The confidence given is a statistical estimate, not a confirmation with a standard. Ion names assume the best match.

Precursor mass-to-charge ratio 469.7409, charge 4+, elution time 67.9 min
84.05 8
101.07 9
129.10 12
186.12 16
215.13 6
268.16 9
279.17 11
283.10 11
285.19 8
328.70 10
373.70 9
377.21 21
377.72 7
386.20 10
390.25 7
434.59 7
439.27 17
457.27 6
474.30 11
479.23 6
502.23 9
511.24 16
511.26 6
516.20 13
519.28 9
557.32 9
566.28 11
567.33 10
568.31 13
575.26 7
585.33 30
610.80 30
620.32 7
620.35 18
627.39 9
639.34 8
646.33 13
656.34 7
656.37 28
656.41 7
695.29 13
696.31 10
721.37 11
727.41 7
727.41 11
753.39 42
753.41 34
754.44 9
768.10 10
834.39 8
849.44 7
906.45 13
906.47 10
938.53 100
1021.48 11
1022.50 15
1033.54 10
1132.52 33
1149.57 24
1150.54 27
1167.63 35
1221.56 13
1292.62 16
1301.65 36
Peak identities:
m/z 390.25: y3
m/z 519.28: y4
m/z 620.35: y5
m/z 721.37: y6
m/z 849.44: y7
m/z 906.47: y8
m/z 1021.48: y9
m/z 1149.57: y10
m/z 610.80: y11^2+
m/z 646.33: y12^2+
m/z 285.19: b2
m/z 457.27: b4
m/z 585.33: b5
m/z 656.37: b6
m/z 727.41: b7
m/z 129.10: y1-18
m/z 502.23: y9-18^2+
m/z 1132.52: y10-17
m/z 566.28: y10-18^2+
m/z 439.27: b4-18
m/z 567.33: b5-18
m/z 568.31: b5-17
m/z 639.34: b6-17
Interpretation: VK[Carbamidomethyl]ATQAAQDGQTTESRK 45% or [Carbamidomethyl]-VKATQAAQDGQTTESRK 25%
Measured neutral mass: 1874.934 Da

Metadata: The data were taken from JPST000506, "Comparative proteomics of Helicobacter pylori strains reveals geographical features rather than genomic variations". Sample conditions: organism: Helicobacter pylori. Digest: trypsin.